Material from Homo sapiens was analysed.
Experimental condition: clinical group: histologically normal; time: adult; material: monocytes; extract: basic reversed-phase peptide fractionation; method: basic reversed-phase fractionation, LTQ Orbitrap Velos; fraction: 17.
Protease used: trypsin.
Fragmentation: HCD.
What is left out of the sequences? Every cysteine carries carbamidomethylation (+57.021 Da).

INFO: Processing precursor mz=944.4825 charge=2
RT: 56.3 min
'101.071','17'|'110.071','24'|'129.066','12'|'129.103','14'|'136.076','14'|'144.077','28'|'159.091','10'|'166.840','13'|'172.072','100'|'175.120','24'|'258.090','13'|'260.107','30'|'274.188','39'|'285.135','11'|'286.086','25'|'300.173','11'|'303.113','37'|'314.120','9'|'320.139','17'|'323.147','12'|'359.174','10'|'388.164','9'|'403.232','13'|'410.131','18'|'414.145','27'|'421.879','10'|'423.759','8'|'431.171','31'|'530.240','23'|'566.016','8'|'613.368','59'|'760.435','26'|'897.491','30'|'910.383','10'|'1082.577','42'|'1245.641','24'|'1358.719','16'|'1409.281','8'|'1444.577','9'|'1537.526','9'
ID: (+43.01)-QMQVLYGQHFPIEVR
How sure: firm, 99%
Chemical formula: C85H130N24O23S
Calculated monoisotopic mass: 1886.9461 Da
Precursor error: +2.3 ppm
Organism: Homo sapiens
Observed mass: 1886.950 Da
Stretches of unproven order: G7-Q8, P11-I12
Fragment ions: 101.071 immonium Q | 110.071 immonium H | 136.076 immonium Y | 144.077 a1 | 172.072 b1 | 175.120 y1 | 260.107 internal-MQ | 274.188 y2 | 285.135 internal-HF | 286.086 b2-17 | 303.113 b2 | 323.147 internal-GQH | 359.174 internal-MQV | 403.232 y3 | 414.145 b3-17 | 431.171 b3 | 530.240 b4 | 613.368 y5 | 760.435 y6 | 897.491 y7 | 1082.577 y9 | 1245.641 y10 | 1358.719 y11